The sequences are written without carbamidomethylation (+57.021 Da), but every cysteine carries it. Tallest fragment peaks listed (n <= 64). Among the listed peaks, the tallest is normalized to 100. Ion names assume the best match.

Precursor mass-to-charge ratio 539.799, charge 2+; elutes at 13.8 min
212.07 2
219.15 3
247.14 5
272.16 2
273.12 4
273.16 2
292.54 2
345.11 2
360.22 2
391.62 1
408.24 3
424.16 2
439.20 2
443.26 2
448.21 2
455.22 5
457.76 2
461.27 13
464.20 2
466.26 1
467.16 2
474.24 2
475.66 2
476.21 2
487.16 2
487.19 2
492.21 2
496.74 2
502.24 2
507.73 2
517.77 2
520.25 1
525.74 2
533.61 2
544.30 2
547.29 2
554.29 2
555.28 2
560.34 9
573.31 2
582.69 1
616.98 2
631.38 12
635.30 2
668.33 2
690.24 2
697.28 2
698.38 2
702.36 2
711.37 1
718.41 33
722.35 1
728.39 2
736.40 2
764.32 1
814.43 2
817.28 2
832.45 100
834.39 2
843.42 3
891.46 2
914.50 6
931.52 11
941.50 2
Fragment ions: 360.22 = y4, 461.27 = y5, 560.34 = y6, 631.38 = y7, 718.41 = y8, 832.45 = y9, 931.52 = y10, 466.26 = y10^2+, 247.14 = b2, 448.21 = b4, 443.26 = y5-H2O, 272.16 = y6-NH3^2+, 814.43 = y9-H2O, 914.50 = y10-NH3, 502.24 = b5-NH3, 219.15 = a2
Proposed sequence: FVNSAVTVGGK
Probability correct: 99%
PTMs: none
Monoisotopic mass: 1077.5819 Da
Bond coverage: 7 of 10
Source protein: 40S ribosomal protein S30 (DAPK24_026320, A0AAV5R514)
Protein's organism: Pichia kluyveri
Residues the ladder does not order: V8-K11

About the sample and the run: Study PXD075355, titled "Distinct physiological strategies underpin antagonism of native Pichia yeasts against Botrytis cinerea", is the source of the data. The study covers Pichia kudriavzevii and Pichia kluyveri. Digestion protease: trypsin. Spectrometer: timsTOF Pro.